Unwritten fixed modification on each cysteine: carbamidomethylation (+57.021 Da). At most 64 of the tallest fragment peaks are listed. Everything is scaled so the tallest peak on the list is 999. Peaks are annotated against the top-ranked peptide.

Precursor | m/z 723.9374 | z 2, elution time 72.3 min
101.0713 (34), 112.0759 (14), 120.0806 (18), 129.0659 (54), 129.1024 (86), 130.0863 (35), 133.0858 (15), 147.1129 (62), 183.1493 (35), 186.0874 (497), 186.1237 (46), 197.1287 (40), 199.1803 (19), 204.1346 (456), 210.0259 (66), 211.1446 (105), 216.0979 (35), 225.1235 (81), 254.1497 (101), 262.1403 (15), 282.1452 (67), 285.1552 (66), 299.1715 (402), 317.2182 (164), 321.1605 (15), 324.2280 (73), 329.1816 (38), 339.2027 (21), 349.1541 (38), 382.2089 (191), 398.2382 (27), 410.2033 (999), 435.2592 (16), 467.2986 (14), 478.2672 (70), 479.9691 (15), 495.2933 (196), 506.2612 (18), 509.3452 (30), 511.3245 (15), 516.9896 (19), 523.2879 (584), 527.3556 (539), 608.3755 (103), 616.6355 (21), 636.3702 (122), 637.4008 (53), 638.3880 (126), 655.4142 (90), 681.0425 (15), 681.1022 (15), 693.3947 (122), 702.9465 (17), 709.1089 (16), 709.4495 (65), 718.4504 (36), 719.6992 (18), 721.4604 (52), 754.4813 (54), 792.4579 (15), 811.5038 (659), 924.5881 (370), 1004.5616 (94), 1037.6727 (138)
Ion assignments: 147.1129 -> y(1), 204.1346 -> y(2), 317.2182 -> y(3), 527.3556 -> y(5), 655.4142 -> y(6), 754.4813 -> y(7), 811.5038 -> y(8), 924.5881 -> y(9), 1037.6727 -> y(10), 225.1235 -> b(2), 282.1452 -> b(3), 410.2033 -> b(4), 523.2879 -> b(5), 636.3702 -> b(6), 693.3947 -> b(7), 792.4579 -> b(8), 129.1024 -> y(1)-H2O, 130.0863 -> y(1)-NH3, 186.1237 -> y(2)-H2O, 638.3880 -> y(6)-NH3, 506.2612 -> b(5)-NH3, 197.1287 -> a(2), 254.1497 -> a(3), 382.2089 -> a(4), 495.2933 -> a(5), 608.3755 -> a(6), 183.1493 -> internal PL-CO, 186.0874 -> internal GQ, 211.1446 -> internal PL, 285.1552 -> internal GVQ, 299.1715 -> internal IGQ, 324.2280 -> internal PLI, 339.2027 -> internal QPL, 398.2382 -> internal LGVQ, 101.0713 -> Q immonium
Potential peptides:
  (pyro)-QIGQLLGVQPLIGK	almost certain
PTMs: cyclisation to pyroglutamate on the N-terminus
Formula: C67H115N17O18
Monoisotopic mass: 1445.8606 Da
Error: -0.2 ppm
Explained intensity: 88%
Backbone bonds with an ion: 11 of 13
Source protein: Sll0499 protein (sll0499, Q55489)

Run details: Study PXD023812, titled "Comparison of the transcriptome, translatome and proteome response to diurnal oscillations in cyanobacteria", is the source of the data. The sample was taken from Synechocystis sp. PCC 6803 substr. GT-I. Experimental condition: strain: PCC 6803 substrain GT-I; material: cells; medium: BG-11; setting: turbidostat photobioreactor, artificial day-night light regime, 7% CO2. Proteolysis was carried out with trypsin. Spectra were recorded on Q Exactive HF using HCD fragmentation.